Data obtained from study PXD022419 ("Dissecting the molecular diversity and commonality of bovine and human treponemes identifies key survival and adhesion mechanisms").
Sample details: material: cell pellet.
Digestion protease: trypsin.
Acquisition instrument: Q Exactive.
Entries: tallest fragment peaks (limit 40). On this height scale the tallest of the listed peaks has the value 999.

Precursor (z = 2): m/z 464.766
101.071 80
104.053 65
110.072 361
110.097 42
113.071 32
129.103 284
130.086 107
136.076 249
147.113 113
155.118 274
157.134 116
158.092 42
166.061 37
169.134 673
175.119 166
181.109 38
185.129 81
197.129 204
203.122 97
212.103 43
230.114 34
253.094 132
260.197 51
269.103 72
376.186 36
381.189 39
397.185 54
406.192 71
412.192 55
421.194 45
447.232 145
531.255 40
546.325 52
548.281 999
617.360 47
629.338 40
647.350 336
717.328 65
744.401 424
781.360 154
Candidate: IAPVTASNR (confidence 99%)
Elemental formula: C39H69N13O13
Calculated mass: 927.5138 Da
Share of listed intensity explained: 40%
Bonds covered: 5 of 8
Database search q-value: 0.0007
Protein: Cell division protein FtsA (ftsA, A0AA87NKH5)
Order not fixed by the main ion series: I1-A2, A6-N8
Interpreted peaks:
101.071 80 ?
104.053 65 ?
110.072 361 ?
110.097 42 ?
113.071 32 ?
129.103 284 ?
130.086 107 ?
136.076 249 ?
147.113 113 ?
155.118 274 ?
157.134 116 a2
158.092 42 y1-17
166.061 37 ?
169.134 673 ?
175.119 166 y1
181.109 38 ?
185.129 81 b2
197.129 204 ?
203.122 97 ?
212.103 43 ?
230.114 34 ?
253.094 132 ?
260.197 51 ?
269.103 72 ?
376.186 36 ?
381.189 39 ?
397.185 54 ?
406.192 71 ?
412.192 55 ?
421.194 45 ?
447.232 145 y4
531.255 40 y5-17
546.325 52 ?
548.281 999 y5
617.360 47 ?
629.338 40 y6-18
647.350 336 y6
717.328 65 ?
744.401 424 y7
781.360 154 ?